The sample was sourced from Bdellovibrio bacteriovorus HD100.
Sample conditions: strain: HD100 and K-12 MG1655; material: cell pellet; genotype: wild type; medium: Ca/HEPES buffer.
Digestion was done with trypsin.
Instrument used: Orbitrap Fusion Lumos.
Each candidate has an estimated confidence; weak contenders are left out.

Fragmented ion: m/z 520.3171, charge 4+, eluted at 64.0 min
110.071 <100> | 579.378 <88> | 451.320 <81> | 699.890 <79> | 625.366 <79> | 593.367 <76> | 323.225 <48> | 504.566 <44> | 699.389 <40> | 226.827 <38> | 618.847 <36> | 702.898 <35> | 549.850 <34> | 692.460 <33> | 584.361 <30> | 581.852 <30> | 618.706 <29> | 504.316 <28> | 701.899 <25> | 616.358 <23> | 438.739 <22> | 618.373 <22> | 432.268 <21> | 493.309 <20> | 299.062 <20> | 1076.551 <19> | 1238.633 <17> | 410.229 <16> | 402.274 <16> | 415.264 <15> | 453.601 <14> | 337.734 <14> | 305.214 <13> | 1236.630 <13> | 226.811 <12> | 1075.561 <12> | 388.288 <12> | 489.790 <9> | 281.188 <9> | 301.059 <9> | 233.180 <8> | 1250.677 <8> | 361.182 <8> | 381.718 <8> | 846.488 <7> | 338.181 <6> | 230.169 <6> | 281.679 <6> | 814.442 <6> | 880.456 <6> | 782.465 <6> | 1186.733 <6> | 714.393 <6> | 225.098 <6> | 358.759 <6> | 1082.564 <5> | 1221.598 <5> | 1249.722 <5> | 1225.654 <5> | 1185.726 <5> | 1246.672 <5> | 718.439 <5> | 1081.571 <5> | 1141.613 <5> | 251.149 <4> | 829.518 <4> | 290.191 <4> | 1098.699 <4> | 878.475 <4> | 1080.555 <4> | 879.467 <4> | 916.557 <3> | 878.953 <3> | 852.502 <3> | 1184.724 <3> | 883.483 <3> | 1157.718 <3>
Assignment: (+304.21)-RLGLSM(+15.99)ALSHLQK(+304.21) (prob. 95%)
Modifications: a TMTpro tag on the N-terminus, oxidation on M6 and a TMTpro tag on K13
Elemental formula: C79[13C]14H162N22[15N]4O24S
Theoretical neutral mass: 2077.2327 Da
Precursor error: +3.2 ppm
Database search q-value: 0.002
Protein: Large ribosomal subunit protein uL4 (rplD, P61061)
Location: 107-119
Measured neutral mass: 2077.239 Da
Order taken from the database: R1-M6, A7-L8
Fragment ions: Imm-H (110.071), y2 (579.378), y1 (451.320), b9 2+ (625.366), parent-CH4SO 4+ isotope (504.566), y3 (692.460), b8 2+ (581.852), parent-CH4SO 4+ (504.316), b9-H2O 2+ (616.358), y4 2+ (415.264), tag ion (305.214), b6 2+ (489.790), internal-LSH (338.181), y2-NH3 2+ (281.679), b9-CH4SO isotope (1186.733), b9 (1249.722), b9-CH4SO (1185.726), y4 (829.518), y2 2+ (290.191), b8-CH4SO (1098.699), y5 (916.557)